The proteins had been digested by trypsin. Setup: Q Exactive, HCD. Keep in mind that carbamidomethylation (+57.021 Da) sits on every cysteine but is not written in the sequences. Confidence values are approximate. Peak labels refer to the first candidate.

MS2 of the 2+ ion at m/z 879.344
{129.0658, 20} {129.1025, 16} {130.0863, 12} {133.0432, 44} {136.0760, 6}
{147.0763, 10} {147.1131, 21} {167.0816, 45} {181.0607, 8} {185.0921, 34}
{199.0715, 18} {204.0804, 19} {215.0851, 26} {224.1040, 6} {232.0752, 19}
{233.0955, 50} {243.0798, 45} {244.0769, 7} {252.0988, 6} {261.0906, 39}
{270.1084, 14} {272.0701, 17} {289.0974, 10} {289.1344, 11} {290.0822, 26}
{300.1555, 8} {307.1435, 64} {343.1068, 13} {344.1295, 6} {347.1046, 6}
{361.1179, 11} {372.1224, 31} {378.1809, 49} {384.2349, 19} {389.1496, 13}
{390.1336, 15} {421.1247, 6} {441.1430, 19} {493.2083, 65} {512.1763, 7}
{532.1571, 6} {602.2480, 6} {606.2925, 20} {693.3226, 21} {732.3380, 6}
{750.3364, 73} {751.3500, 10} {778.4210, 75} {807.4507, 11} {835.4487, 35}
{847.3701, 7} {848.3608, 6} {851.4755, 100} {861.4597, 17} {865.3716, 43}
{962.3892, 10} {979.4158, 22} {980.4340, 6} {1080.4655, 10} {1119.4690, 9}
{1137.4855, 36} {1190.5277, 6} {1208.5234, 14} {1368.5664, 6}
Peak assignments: 129.07 internal AG; 129.10 y1-H2O; 130.09 y1-NH3; 133.04 imm C(cam); 147.11 y1; 204.08 internal CA-CO; 232.08 internal CA; 233.10 a2; 243.08 b2-H2O; 261.09 b2; 272.07 internal EC-H2O; 289.10 internal CAG; 289.13 y2-H2O; 290.08 internal EC; 300.16 internal IDA; 307.14 y2; 343.11 internal ECA-H2O; 347.10 internal DAC; 361.12 internal ECA; 372.12 b3-H2O; 378.18 y3; 390.13 b3; 421.12 internal MEC; 493.21 y4; 532.16 b4-H2O; 606.29 y5; 693.32 y6; 732.34 y7-H2O; 847.37 y8-H2O; 865.37 y8; 962.39 y9-NH3; 979.42 y9; 1080.47 y10; 1119.47 y11-H2O; 1137.49 y11; 1208.52 y12
ID: EMECAGTNDGSIDACK
Estimated confidence: very high
Chemical formula: C66H108N20O30S3 | Matched intensity: 58% | Bonds covered: 13 of 15